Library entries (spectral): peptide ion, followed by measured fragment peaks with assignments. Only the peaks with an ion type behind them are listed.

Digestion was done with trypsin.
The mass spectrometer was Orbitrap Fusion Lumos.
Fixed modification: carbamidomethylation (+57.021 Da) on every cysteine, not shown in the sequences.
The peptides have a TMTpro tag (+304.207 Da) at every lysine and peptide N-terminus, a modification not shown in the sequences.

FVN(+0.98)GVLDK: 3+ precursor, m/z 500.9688
566.347 999 y2
723.399 951 b4
451.320 685 y1
822.467 353 b5
452.283 317 b1
679.431 291 y3
551.351 234 b2
666.378 230 b3
794.475 217 a5
120.081 186 imm(F)
305.214 124 intact tag
424.288 108 a1
201.123 44 int(LD-CO)
548.337 37 y2-H2O
229.117 34 int(LD)
Estimated probability: 0.99